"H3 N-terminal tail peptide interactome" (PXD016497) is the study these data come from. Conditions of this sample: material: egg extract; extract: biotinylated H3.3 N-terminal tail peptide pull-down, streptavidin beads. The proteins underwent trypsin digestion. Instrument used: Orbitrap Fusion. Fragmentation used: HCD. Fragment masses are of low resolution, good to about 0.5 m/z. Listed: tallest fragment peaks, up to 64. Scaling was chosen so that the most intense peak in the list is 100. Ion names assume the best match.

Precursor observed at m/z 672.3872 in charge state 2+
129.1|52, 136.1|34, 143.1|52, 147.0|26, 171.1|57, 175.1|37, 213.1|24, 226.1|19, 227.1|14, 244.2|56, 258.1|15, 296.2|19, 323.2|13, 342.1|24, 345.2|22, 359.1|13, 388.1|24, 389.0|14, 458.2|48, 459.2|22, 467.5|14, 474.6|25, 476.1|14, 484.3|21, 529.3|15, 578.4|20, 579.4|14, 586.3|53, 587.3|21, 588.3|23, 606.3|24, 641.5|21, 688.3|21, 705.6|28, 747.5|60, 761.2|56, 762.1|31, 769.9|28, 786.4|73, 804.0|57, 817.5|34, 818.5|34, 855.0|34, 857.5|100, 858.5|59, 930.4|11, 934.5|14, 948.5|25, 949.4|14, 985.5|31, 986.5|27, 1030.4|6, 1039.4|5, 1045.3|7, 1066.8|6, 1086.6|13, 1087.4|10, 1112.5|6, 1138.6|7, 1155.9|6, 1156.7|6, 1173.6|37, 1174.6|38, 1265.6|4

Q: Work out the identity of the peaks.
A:
175.1 → y1
458.2 → y4
529.3 → y5
586.3 → y6
786.4 → y8
857.5 → y9
985.5 → y10
1086.6 → y11
1173.6 → y12
171.1 → b2
258.1 → b3
359.1 → b4
484.3 → y10-H2O(2+)
578.4 → y12-H2O(2+)
342.1 → b4-NH3
1039.4 → b12-NH3
143.1 → a2
858.5 → y9 isotope
1087.4 → y11 isotope

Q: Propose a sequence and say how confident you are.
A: AVSTQALSGAGLLR, confident, 99%

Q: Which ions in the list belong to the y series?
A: y1, y4, y5, y6, y8, y9, y10, y11 and y12.

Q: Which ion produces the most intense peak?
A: The annotation at m/z 857.5 is y9, which stands for the last 9 residues (ALSGAGLLR), charge 1+.

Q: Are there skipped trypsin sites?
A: Count: 0.

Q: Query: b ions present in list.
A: b2, b3 and b4.